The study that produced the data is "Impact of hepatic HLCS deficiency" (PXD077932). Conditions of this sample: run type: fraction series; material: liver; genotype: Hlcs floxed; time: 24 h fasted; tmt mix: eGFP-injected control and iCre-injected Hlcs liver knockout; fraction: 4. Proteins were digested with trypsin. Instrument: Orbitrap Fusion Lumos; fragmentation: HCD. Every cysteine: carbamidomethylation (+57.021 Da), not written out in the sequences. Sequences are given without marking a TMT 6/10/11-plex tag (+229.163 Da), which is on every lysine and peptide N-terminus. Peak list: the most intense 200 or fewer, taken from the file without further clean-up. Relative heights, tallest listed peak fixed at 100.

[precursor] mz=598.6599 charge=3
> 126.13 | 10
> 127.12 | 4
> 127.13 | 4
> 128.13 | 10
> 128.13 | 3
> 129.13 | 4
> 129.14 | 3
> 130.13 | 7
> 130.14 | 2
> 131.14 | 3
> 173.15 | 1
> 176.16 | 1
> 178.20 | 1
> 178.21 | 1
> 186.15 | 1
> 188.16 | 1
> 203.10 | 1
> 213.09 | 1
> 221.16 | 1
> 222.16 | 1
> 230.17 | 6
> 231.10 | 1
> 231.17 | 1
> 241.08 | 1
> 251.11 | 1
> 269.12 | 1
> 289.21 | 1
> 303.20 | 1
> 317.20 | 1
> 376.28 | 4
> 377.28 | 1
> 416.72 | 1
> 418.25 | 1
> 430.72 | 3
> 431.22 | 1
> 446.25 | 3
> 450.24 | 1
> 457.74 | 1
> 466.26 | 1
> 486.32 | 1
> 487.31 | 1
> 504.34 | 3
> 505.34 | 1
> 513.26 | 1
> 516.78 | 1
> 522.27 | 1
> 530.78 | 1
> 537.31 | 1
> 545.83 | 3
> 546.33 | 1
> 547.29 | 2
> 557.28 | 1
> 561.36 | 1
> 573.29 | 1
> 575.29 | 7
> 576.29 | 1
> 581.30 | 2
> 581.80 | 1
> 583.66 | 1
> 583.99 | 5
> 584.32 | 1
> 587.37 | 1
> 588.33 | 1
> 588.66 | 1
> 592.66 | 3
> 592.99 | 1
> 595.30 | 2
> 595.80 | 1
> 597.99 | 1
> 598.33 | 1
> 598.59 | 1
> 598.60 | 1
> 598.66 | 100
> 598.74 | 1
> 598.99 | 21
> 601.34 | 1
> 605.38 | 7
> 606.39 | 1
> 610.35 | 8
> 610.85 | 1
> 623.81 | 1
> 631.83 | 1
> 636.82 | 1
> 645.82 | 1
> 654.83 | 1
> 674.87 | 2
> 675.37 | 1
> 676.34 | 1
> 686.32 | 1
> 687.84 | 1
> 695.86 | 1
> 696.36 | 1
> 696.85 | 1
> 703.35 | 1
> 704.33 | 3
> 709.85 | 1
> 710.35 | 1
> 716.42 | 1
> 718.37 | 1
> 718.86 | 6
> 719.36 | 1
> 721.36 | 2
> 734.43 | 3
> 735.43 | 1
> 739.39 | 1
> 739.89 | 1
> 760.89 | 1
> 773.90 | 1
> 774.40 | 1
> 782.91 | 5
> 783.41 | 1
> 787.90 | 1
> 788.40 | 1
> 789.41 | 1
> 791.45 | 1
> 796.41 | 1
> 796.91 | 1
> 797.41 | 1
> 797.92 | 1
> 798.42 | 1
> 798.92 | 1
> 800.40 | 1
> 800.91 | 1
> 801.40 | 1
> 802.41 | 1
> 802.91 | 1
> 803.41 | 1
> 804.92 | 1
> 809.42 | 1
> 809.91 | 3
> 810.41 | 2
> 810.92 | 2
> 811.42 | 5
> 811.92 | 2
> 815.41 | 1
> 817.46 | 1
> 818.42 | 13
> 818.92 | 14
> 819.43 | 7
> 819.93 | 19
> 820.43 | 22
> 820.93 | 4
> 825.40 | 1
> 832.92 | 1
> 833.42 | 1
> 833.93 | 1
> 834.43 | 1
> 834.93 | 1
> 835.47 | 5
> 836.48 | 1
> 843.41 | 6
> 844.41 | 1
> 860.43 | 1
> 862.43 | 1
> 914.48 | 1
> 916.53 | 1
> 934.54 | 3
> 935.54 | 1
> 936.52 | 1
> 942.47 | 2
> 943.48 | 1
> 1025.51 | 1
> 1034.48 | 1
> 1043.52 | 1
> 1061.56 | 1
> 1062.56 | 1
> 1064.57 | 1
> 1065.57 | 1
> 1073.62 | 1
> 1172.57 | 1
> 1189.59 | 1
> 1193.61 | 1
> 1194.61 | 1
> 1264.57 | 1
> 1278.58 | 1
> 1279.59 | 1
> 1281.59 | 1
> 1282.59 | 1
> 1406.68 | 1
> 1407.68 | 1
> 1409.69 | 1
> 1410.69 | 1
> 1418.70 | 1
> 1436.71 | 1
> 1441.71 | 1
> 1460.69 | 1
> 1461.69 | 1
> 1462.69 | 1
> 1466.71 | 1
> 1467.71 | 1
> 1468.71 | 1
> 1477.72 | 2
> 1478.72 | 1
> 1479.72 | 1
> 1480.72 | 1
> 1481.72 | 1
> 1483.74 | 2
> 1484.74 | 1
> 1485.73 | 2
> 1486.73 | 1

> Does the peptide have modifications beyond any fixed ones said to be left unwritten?
No.

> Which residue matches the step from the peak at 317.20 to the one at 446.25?
The match is glutamate (E): gap 129.05, residue mass 129.04.

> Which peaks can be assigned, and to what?
- 126.13: tag reporter
- 127.12: tag reporter
- 127.13: tag reporter
- 128.13: tag reporter
- 128.13: tag reporter
- 129.13: tag reporter
- 129.14: tag reporter
- 130.13: tag reporter
- 130.14: tag reporter
- 131.14: tag reporter
- 230.17: tag ion
- 231.17: tag ion isotope
- 289.21: a1
- 303.20: y3++
- 317.20: b1
- 376.28: y1
- 377.28: y1 isotope
- 418.25: a2
- 430.72: b5++
- 431.22: b5++ isotope
- 446.25: b2
- 486.32: y2-H2O
- 487.31: y2-NH3
- 504.34: y2
- 505.34: y2 isotope
- 522.27: b7-NH3++
- 530.78: b7++
- 537.31: y7-NH3++
- 545.83: y7++
- 546.33: y7++ isotope
- 547.29: a3
- 557.28: b3-H2O
- 575.29: b3
- 576.29: b3 isotope
- 587.37: y3-H2O
- 592.66: p-H2O+++
- 592.99: p-H2O+++ isotope
- 595.30: b8++
- 595.80: b8++ isotope
- 598.66: p+++
- 598.99: p+++ isotope
- 601.34: y8-H2O++
- 605.38: y3
- 606.39: y3 isotope
- 610.35: y8++
- 610.85: y8++ isotope
- 636.82: b9-H2O++
- 645.82: b9++
- 674.87: y9++
- 675.37: y9++ isotope
- 676.34: a4
- 686.32: b4-H2O
- 704.33: b4
- 709.85: b10++
- 710.35: b10++ isotope
- 716.42: y4-H2O
- 734.43: y4
- 735.43: y4 isotope
- 739.39: y10++
- 739.89: y10++ isotope
- 817.46: y5-H2O
- 835.47: y5
- 836.48: y5 isotope
- 843.41: b5-NH3
- 844.41: b5-NH3 isotope
- 860.43: b5
- 916.53: y6-H2O
- 934.54: y6
- 935.54: y6 isotope
- 942.47: b6-NH3
- 943.48: b6-NH3 isotope
- 1043.52: b7-NH3
- 1073.62: y7-NH3
- 1172.57: b8-NH3
- 1189.59: b8
- 1418.70: b10

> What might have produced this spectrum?
SEEERVTETQK
Chance of being right: 0.99

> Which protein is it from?
Radixin (Rdx, P26043), residues 510 to 520.

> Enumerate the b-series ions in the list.
b1, b2, b3, b4, b5, b7, b8, b9 and b10.

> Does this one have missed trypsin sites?
1, C-terminal to R5.

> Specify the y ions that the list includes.
y1, y2, y3, y4, y5, y6, y7, y8, y9 and y10.